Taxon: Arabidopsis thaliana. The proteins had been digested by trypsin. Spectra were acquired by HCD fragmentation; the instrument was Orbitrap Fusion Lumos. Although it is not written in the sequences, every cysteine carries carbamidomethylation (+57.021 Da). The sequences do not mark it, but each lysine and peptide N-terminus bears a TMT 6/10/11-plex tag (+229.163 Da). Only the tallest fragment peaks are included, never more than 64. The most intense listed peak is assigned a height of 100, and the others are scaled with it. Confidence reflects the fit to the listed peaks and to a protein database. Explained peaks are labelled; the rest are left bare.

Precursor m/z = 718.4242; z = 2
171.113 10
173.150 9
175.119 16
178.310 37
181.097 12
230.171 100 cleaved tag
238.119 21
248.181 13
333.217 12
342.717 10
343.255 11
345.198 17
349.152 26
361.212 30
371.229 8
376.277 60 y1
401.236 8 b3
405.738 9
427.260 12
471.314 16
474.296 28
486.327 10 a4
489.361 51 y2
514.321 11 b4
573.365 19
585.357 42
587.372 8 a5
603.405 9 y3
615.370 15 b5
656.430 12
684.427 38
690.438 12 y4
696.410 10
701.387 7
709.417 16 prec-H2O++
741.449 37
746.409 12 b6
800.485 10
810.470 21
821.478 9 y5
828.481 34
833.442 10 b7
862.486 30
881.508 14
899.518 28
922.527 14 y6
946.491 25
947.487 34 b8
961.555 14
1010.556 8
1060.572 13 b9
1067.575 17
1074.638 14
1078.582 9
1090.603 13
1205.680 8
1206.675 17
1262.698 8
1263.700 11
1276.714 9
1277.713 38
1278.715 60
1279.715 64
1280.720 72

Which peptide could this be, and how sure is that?
GGGLTMSNLK
Probability: 99%
Probably mixed in: MLVGGSGDIK (2+, m/z 717.92): b2 (474.296); b3 (573.365); y7 (862.486); b8 (946.491); y8 (961.555); y9 (1074.638)